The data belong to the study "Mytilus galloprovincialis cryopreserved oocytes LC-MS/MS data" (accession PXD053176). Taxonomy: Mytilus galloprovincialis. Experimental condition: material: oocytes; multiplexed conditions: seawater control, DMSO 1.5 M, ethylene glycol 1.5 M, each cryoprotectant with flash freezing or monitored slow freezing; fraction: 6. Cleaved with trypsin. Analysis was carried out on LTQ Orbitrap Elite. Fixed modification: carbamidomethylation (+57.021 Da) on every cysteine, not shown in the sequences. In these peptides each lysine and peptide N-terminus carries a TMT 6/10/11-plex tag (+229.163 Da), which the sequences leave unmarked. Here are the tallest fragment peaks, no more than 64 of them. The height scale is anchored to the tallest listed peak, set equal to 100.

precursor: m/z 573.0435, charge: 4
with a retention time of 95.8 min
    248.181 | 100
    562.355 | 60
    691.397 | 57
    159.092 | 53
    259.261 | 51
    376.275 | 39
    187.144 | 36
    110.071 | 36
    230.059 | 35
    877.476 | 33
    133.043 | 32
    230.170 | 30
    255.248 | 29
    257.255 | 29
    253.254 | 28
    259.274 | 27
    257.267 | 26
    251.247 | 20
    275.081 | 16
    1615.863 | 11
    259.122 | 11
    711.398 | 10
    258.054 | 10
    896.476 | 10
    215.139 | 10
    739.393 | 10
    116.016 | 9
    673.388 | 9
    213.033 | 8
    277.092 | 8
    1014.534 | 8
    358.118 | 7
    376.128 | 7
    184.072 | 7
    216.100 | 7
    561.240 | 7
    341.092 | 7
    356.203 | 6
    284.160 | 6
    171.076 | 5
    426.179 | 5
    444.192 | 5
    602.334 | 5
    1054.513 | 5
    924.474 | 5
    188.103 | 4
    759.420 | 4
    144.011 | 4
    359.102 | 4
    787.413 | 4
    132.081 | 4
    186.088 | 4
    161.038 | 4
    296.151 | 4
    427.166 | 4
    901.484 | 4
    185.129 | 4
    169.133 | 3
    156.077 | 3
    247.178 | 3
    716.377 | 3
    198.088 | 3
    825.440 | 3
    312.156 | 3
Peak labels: y(1)+ at 376.28 | y(2)+ at 562.36 | y(3)+ at 691.40 | y(4)+ at 877.48 | y(5)+ at 1014.53 | y(3)-H2O+ at 673.39 | immonium H at 110.07 | immonium C(cam) at 133.04 | immonium W at 159.09 | cleaved tag at 230.17
First choice: CNTLANPSSTHWEWK (confidence 0.90)
Elemental formula: C96[13C]8H155N25[15N]2O29S
Calculated monoisotopic mass: 2288.1414 Da
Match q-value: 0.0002
Source protein: Hemicentin (MGAL_10B047027, A0A8B6FU41)
Protein positions: 2554-2568
Species: Mytilus galloprovincialis
Precursor neutral mass: 2288.145 Da
Residues whose order the peaks leave open: C1-T10